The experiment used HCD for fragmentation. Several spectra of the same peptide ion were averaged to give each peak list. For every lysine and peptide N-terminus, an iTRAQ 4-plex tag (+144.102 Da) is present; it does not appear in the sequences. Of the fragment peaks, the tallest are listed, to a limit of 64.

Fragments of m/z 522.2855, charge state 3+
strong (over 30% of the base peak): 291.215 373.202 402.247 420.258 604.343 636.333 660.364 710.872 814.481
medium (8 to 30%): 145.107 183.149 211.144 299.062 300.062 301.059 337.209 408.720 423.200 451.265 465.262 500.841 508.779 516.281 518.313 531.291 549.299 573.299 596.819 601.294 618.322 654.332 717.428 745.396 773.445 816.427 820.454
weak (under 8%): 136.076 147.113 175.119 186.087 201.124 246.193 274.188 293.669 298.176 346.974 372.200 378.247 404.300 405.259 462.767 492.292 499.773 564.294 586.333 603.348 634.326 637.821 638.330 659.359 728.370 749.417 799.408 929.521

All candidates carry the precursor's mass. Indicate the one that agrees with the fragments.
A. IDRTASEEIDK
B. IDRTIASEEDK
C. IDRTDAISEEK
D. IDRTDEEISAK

C, peptide IDRTDAISEEK. Matched ions (b and y): 4 for A, 6 for B, 17 for C and 7 for D.

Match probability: 0.99
Ion assignments: y1 (291.215), y2 (420.258), y3 (549.299), y4 (636.333), y5 (749.417), y6 (820.454), y9++ (596.819), y10++ (654.332), b5 (745.396), b5++ (373.202), b6 (816.427), b6++ (408.720), b7 (929.521), b7++ (465.262), b8++ (508.779), b9++ (573.299), b10++ (637.821), y1-NH3 (274.188), y2-H2O (402.247), y3-H2O (531.291), y4-H2O (618.322), b5-NH3 (728.370), b6-NH3 (799.408), b8-H2O++ (499.773), b9-H2O++ (564.294), precursor-H2O+++ (516.281), int(IS) (201.124), whole tag (145.107), b10++ M+1 (638.330)